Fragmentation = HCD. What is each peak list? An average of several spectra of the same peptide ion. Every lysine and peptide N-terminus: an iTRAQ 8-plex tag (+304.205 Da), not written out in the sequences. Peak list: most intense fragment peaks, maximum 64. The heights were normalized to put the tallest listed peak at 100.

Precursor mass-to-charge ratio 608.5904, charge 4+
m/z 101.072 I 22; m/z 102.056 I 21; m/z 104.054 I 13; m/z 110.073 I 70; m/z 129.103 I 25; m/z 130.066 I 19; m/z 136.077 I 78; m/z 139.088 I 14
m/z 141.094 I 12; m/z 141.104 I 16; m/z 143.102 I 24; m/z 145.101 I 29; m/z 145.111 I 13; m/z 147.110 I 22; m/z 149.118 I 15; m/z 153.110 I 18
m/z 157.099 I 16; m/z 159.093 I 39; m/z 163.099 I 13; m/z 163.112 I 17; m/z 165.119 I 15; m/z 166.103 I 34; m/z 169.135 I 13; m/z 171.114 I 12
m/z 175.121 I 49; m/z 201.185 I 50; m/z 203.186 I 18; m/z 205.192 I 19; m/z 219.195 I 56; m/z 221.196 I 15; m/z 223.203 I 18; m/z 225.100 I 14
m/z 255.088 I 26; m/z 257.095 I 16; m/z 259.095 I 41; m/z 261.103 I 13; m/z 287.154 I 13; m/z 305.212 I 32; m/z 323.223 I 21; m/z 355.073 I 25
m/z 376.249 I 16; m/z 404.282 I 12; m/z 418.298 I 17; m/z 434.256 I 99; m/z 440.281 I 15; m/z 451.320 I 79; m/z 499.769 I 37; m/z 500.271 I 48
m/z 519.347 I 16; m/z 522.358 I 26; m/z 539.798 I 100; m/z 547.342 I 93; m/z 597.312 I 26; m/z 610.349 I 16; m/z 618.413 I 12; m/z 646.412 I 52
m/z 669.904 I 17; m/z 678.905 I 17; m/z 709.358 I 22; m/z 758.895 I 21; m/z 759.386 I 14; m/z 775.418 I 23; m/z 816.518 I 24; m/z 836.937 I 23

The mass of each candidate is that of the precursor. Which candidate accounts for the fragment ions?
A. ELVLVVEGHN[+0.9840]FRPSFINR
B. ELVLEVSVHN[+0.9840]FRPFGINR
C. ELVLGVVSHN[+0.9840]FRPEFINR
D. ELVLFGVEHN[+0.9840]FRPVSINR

C, namely ELVLGVVSHN[+0.9840]FRPEFINR. The number of matched b and y ions is 5 for A, 5 for B, 11 for C and 5 for D.

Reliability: 98%
Peak assignments: 102.06 = E immonium, 110.07 = H immonium, 175.12 = y1, 305.21 = tag ion, 434.26 = b1, 519.35 = a2, 539.80 = y8++, 547.34 = b2, 597.31 = y9++, 618.41 = a3, 646.41 = b3, 709.36 = y11++, 758.90 = y12++, 759.39 = y12++ iso1, 775.42 = y6, 816.52 = b5, 836.94 = y14++